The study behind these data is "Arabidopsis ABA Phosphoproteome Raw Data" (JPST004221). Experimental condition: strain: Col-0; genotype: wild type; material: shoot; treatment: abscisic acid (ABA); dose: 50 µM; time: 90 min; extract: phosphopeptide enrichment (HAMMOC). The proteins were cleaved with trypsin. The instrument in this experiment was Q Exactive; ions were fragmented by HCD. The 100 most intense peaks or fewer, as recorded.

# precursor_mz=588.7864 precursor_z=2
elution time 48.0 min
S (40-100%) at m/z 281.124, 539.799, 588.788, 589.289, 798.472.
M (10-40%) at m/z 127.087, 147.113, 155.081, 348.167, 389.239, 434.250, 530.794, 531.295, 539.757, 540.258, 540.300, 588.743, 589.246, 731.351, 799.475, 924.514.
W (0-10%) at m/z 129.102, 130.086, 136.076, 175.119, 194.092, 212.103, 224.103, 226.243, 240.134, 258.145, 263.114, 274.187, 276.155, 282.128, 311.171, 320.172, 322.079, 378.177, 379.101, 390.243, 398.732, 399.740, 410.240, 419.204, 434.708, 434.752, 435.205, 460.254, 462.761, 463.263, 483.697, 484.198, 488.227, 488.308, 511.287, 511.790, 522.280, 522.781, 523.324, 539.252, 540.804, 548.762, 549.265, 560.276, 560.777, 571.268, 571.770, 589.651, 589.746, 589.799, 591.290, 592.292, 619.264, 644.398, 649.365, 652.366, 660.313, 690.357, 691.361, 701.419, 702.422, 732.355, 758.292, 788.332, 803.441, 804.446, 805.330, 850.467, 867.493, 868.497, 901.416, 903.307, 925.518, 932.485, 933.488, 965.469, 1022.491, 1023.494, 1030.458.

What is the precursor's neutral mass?
Mass (neutral) 1175.558 Da, computed as (m/z − 1.00728) × 2.

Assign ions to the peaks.
147.113 -> y1 | 276.155 -> y2 | 389.239 -> y3 | 488.308 -> y4 | 644.398 -> y6 | 701.419 -> y7 | 798.472 -> y8 | 399.740 -> y8 2+ | 965.469 -> y9 | 1022.491 -> y10 | 560.276 -> y11 2+ | 155.081 -> b2 | 212.103 -> b3 | 379.101 -> b4 | 788.332 -> b9 | 901.416 -> b10 | 1030.458 -> b11 | 129.102 -> y1-H2O | 130.086 -> y1-NH3 | 258.145 -> y2-H2O | 867.493 -> y9-H3PO4 | 434.250 -> y9-H3PO4 2+ | 924.514 -> y10-H3PO4 | 462.761 -> y10-H3PO4 2+ | 511.287 -> y11-H3PO4 2+ | 194.092 -> b3-H2O | 281.124 -> b4-H3PO4 | 378.177 -> b5-H3PO4 | 591.290 -> b8-H3PO4 | 690.357 -> b9-H3PO4 | 803.441 -> b10-H3PO4 | 932.485 -> b11-H3PO4 | 127.087 -> a2 | 539.799 -> prec-H3PO4 2+ | 588.788 -> prec 2+ | 311.171 -> internal PGGV | 322.079 -> internal PGS(+79.97) | 410.240 -> internal PGGVV | 523.324 -> internal PGGVVL | 282.128 -> b4-H3PO4 isotope | 390.243 -> y3 isotope | 434.752 -> y9-H3PO4 2+ isotope | 463.263 -> y10-H3PO4 2+ isotope | 511.790 -> y11-H3PO4 2+ isotope | 540.300 -> prec-H3PO4 2+ isotope | 540.804 -> prec-H3PO4 2+ 2nd isotope | 560.777 -> y11 2+ isotope | 589.289 -> prec 2+ isotope | 592.292 -> b8-H3PO4 isotope | 691.361 -> b9-H3PO4 isotope | 702.422 -> y7 isotope | 799.475 -> y8 isotope | 804.446 -> b10-H3PO4 isotope | 868.497 -> y9-H3PO4 isotope | 925.518 -> y10-H3PO4 isotope | 933.488 -> b11-H3PO4 isotope | 1023.494 -> y10 isotope

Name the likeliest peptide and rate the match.
GPGS(+79.97)PGGVVLEK, probability 99%

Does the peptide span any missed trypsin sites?
No missed cleavages.